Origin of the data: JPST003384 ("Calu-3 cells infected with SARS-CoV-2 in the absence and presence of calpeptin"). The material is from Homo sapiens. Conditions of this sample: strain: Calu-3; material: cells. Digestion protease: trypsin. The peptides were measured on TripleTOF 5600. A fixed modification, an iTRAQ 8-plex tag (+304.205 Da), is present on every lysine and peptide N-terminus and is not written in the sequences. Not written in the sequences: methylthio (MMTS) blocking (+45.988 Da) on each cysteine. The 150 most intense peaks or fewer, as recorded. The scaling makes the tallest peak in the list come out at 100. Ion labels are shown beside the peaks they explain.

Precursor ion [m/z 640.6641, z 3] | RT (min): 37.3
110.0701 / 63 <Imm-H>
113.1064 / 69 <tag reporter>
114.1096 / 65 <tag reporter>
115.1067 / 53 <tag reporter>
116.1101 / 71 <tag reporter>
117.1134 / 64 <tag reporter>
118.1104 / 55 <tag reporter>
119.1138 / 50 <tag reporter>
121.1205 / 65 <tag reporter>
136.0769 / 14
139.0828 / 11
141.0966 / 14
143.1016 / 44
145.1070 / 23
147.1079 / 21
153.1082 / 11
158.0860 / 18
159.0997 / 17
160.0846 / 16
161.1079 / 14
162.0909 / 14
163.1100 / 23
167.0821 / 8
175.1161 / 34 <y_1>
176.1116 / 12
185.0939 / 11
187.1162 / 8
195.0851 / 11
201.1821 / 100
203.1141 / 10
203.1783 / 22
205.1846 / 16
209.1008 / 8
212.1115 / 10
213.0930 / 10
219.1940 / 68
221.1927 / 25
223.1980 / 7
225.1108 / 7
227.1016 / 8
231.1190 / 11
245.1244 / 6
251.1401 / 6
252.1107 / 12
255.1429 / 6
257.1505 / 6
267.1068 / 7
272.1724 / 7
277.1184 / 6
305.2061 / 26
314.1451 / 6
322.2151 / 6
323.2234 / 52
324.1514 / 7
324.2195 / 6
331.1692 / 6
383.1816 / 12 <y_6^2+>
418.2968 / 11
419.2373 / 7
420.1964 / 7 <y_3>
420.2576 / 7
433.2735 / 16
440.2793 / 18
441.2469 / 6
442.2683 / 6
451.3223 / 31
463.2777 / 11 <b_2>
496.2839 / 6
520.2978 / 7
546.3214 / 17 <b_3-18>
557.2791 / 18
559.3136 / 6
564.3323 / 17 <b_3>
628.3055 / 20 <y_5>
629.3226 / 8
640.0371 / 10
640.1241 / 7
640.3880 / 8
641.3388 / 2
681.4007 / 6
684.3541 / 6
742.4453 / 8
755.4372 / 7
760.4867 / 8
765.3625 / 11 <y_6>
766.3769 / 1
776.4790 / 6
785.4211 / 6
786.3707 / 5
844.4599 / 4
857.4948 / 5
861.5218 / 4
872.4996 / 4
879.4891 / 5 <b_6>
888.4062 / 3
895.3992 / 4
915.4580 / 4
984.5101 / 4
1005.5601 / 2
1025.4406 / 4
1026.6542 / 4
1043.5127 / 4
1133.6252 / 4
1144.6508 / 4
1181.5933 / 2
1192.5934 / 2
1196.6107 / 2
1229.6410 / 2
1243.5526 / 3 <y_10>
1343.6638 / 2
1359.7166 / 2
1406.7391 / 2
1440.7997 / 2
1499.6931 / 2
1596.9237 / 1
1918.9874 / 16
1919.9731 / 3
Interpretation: TGTITTFEHAHNMR, highly likely
Mods: only the fixed ones
Monoisotopic mass: 1918.9626 Da
Mass error: +4.1 ppm
Protein match: Elongation factor 2 (EEF2, P13639)
Position in protein: 482-495
Taxon: Homo sapiens
Neutral mass: 1918.970 Da